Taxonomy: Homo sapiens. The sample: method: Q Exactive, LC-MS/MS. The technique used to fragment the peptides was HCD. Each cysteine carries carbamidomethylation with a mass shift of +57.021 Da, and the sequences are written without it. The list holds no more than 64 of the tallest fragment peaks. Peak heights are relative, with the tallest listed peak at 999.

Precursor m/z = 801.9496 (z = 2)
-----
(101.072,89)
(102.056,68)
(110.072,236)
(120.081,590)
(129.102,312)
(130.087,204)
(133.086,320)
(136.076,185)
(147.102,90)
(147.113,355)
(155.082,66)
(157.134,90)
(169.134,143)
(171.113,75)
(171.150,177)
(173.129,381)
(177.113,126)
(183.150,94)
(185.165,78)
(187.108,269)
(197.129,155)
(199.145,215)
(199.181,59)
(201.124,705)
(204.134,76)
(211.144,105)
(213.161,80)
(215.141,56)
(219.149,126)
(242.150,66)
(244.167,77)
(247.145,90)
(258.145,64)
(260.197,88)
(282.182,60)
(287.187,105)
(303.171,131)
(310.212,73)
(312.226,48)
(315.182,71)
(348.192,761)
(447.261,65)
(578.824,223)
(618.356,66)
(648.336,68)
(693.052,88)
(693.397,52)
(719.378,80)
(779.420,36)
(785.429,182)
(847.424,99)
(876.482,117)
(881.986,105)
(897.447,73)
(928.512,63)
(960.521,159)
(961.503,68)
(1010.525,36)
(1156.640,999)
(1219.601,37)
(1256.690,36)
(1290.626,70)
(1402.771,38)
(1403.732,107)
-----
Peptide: TVFVPVIQAGMEALK
Chance of being right: 99%
Modifications: none | Calculated mass: 1601.8851 Da | Mass error: -0.3 ppm | Cleavages seen: 8 of 14 | From protein: Protein transport protein Sec24C (SEC24C, P53992) | Species: Homo sapiens | Order not fixed by the main ion series: T1-V2, P5-V6, I7-Q8, G10-A13
Assignments: 147.113: y1 +K, 260.197: y2 +L, 648.336: y6, 719.378: y7 +A, 960.521: y9 +IQ, 1156.640: y11 +PV, 578.824: y11++, 1402.771: y13 +FV, 201.124: b2 +TV, 348.192: b3 +F, 447.261: b4 +V, 129.102: y1-H2O, 130.087: y1-NH3, 173.129: a2, 169.134: int VP-CO, 185.165: int VI-CO, 197.129: int VP, 213.161: int VI, 219.149: int VF-CO, 242.150: int IQ, 247.145: int VF, 310.212: int PVI, 101.072: immonium Q, 102.056: immonium E, 120.081: immonium F